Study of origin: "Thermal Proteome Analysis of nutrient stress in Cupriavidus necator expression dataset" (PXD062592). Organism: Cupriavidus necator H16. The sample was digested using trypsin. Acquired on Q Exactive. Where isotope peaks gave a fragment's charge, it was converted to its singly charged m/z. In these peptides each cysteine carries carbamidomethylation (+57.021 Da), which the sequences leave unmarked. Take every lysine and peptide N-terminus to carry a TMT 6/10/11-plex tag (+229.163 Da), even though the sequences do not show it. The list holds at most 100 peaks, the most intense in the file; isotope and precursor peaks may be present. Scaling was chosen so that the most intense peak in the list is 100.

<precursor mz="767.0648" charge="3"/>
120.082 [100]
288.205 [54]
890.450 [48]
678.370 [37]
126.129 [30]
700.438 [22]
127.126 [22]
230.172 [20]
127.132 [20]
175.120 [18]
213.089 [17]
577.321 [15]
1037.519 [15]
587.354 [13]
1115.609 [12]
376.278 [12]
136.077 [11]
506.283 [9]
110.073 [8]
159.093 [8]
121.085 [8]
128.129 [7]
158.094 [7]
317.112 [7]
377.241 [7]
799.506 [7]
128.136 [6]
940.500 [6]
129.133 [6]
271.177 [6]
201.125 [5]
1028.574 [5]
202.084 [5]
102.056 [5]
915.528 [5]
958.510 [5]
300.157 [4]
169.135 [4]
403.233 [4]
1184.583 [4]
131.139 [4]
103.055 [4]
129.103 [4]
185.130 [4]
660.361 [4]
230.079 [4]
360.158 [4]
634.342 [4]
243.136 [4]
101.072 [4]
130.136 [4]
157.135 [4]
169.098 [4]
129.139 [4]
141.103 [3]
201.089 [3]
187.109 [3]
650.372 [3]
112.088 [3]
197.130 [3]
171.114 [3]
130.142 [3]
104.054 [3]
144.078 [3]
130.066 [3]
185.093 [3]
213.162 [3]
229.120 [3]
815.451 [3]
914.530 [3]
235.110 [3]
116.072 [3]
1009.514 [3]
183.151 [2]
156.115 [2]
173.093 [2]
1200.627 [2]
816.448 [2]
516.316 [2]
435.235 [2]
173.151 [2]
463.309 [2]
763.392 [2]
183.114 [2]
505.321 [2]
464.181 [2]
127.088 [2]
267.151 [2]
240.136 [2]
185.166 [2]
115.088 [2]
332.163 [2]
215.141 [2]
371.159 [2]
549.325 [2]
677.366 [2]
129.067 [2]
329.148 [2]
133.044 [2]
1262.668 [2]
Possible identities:
1. FEATPDFFSNDVIALDLR 99%
Modifications: only the fixed ones | Molecular formula: C103[13C]4H160N23[15N]O32 | Calculated monoisotopic mass: 2298.1735 Da | Mass error: -0.4 ppm | Share of listed intensity explained: 80% | Bond coverage: 16 of 17 | Neutral mass: 2298.173 Da
Matched peaks: 102.06: immonium E, 112.09: immonium R-NH3, 120.08: immonium F, 121.09: immonium F+i, 126.13: reporter, 127.13: reporter, 127.13: reporter, 128.13: reporter, 128.14: reporter, 129.13: reporter, 129.14: reporter, 130.14: reporter, 130.14: reporter, 131.14: reporter, 157.14: int. IA-CO, 158.09: y_1-NH3, 173.09: int. AT, 175.12: y_1, 185.09: int. PD-CO, 185.13: int. IA, 185.17: int. VI-CO, 201.09: int. EA, 201.13: int. LD-CO, 202.08: int. SN, 213.09: int. PD, 213.16: int. VI, 229.12: int. LD, 230.08: int. ND, 230.17: cleaved tag, 235.11: int. FS, 271.18: y_2-NH3, 288.21: y_2, 300.16: int. ALD, 317.11: int. SND, 329.15: int. NDV, 360.16: int. PDF, 377.24: b_1, 403.23: y_3, 464.18: int. FSND, 506.28: b_2, 516.32: y_4, 549.33: a_3, 577.32: b_3, 587.35: y_5, 650.37: a_4, 660.36: b_4-H2O, 678.37: b_4, 700.44: y_6, 799.51: y_7, 890.45: b_6, 914.53: y_8, 1028.57: y_9, 1037.52: b_7, 1115.61: y_10, 1184.58: b_8, 1262.67: y_11